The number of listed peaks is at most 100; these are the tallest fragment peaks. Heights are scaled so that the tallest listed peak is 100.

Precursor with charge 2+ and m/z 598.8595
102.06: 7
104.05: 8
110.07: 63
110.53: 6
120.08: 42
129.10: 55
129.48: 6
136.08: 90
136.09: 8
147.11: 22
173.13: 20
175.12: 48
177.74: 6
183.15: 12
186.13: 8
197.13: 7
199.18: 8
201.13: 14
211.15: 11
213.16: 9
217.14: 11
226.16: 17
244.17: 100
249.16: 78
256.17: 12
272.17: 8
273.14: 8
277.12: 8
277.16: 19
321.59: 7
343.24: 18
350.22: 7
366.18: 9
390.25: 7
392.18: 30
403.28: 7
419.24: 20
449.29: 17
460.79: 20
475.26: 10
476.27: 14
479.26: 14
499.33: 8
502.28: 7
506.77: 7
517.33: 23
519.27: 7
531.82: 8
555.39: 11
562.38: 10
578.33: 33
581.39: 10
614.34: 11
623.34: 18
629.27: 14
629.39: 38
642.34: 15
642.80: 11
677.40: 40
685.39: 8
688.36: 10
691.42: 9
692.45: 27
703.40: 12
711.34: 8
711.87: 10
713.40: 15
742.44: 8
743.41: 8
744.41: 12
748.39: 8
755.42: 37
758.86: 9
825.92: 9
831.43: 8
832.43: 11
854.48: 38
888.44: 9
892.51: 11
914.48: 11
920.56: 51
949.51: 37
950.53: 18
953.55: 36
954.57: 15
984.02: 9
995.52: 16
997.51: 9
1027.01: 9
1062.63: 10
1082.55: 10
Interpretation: YIDLHLVVPK (99%)
Theoretical neutral mass: 1195.6965 Da
Bonds covered: 9 of 9
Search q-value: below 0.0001
Peak labels:
- 110.07: imm. H
- 129.10: y_1-H2O+
- 136.08: imm. Y
- 147.11: y_1+
- 197.13: internal-VP
- 213.16: internal-LV
- 226.16: y_2-H2O+
- 244.17: y_2+
- 249.16: a_2+
- 277.16: b_2+
- 343.24: y_3+
- 350.22: internal-HLV
- 366.18: internal-DLH
- 392.18: b_3+
- 403.28: y_7++
- 449.29: internal-HLVV
- 460.79: y_8++
- 479.26: internal-IDLH
- 517.33: y_9++
- 555.39: y_5+
- 642.34: b_5+
- 692.45: y_6+
- 755.42: b_6+
- 854.48: b_7+
- 920.56: y_8+
- 953.55: b_8+

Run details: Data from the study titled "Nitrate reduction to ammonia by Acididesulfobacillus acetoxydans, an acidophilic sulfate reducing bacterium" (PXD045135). Sample: Acididesulfobacillus acetoxydans. Acididesulfobacillus acetoxydans, an acidophilic sulfate reducer, was grown with nitrate or sulfate as electron acceptor to find enzymes of dissimilatory nitrate reduction to ammonium. Comparative proteomics of four biological replicates per condition was performed. Experimental condition: strain: DSM 29876; material: cells; medium: anoxic basal medium with glycerol and yeast extract; time: mid-exponential phase; treatment: nitrate as electron acceptor (20 mM nitrate). For digestion, trypsin was used. MS2 spectra: HCD, acquired on Orbitrap Exploris 480.